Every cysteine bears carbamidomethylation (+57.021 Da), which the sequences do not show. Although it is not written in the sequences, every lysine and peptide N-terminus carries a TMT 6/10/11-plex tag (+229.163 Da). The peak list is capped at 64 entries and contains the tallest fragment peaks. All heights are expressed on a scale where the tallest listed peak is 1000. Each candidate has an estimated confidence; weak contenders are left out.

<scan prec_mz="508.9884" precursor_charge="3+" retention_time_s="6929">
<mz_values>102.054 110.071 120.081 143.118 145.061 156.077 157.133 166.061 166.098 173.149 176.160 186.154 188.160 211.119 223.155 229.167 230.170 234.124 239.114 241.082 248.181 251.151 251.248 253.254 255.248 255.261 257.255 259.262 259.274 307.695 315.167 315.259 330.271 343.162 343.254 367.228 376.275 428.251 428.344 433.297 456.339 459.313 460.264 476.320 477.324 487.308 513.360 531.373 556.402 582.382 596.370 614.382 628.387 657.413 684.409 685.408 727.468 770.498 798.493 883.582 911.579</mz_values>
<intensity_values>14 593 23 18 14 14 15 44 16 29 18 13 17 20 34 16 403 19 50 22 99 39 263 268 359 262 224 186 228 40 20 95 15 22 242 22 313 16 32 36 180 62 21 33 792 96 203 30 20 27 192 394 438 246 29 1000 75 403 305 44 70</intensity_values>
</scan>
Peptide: LLGN[+0.9840]GIIHTK, 99%
Modified residues: deamidation on N4
Theoretical neutral mass: 1523.9441 Da
Explained intensity: 71%
Cleavages seen: 9 of 9
Stretches of unproven order: none
Ion assignments: imm H (110.071), int. HT-CO (211.119), int. IH-CO (223.155), cleaved tag (230.170), int. HT (239.114), int. IH (251.151), y3^2 (307.695), a1 (315.259), int. LGN[+0.9840]G (343.162), b1 (343.254), y1 (376.275), a2 (428.344), b2 (456.339), y2-H2O (459.313), y2 (477.324), b3 (513.360), y3-H2O (596.370), y3 (614.382), b4 (628.387), a5 (657.413), b5 (685.408), y4 (727.468), a6 (770.498), b6 (798.493), a7 (883.582), b7 (911.579)

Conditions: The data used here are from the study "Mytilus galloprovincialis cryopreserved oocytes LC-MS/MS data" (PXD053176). Sample species: Mytilus galloprovincialis. Experimental condition: material: oocytes; multiplexed conditions: seawater control, DMSO 1.5 M, ethylene glycol 1.5 M, each cryoprotectant with flash freezing or monitored slow freezing; fraction: 6. Digestion: trypsin. Instrument | LTQ Orbitrap Elite.